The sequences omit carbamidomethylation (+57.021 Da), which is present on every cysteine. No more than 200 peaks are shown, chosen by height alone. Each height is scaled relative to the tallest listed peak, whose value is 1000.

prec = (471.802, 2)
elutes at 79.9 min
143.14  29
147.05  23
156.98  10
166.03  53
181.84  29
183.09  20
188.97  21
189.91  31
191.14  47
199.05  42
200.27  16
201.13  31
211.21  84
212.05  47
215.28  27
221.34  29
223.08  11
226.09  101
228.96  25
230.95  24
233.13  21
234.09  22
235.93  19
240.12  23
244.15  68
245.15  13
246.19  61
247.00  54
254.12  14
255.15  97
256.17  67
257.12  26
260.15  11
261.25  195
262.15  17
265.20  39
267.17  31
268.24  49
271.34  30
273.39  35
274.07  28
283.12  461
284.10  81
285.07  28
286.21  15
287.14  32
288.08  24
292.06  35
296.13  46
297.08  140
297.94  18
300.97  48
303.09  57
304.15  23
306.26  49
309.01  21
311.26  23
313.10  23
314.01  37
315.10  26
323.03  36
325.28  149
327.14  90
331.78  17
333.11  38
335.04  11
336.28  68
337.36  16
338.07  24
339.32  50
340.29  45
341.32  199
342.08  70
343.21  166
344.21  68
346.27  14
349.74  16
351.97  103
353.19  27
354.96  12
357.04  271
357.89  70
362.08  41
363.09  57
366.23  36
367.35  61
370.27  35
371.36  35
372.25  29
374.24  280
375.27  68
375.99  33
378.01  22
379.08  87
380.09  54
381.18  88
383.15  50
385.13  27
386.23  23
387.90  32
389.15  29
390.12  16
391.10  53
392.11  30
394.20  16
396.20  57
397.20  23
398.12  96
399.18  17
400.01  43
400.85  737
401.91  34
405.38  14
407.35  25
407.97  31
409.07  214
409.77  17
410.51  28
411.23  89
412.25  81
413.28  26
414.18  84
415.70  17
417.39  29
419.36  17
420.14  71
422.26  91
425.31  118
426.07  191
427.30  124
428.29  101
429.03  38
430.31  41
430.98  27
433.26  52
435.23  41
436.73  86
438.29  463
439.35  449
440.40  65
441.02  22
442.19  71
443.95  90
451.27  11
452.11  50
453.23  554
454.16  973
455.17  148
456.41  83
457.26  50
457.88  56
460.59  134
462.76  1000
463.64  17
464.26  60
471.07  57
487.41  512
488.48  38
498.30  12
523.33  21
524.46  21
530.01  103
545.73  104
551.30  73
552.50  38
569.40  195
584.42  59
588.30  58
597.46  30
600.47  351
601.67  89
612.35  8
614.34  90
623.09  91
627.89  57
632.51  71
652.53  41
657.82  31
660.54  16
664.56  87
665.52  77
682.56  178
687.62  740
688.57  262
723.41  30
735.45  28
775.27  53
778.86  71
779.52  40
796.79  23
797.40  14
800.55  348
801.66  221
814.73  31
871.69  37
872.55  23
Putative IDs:
1. AALSILLNK [99%]
Bonds covered: 6 of 8; From protein: Cortactin-binding protein 2 (CTTNBP2, Q8WZ74); Protein's organism: Homo sapiens; Neutral mass: 941.589 Da; Stretches of unproven order: N8-K9
Fragment ions:
b2 143.14
y2 261.25
b4-H2O 325.28
b4 343.21
y3 374.24
y3 iso1 375.27
y7^2+ 400.85
b5-H2O 438.29
parent-H2O^2+ 462.76
y4 487.41
y4 iso1 488.48
b6 569.40
y5 600.47
y5 iso1 601.67
b7-H2O 664.56
b7 682.56
y6 687.62
y6 iso1 688.57
b8-NH3 779.52
y7 800.55
y7 iso1 801.66

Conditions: The sample derives from Homo sapiens. The sample: strain: CAL-51; material: cell lysate immunoprecipitate; health: breast carcinoma; treatment: control IgG; extract: SDS-PAGE gel band above 170 kDa. Proteolysis was carried out with trypsin. Measured on LTQ Orbitrap Elite. Fragments were measured at unit resolution, so match them within 0.5 m/z.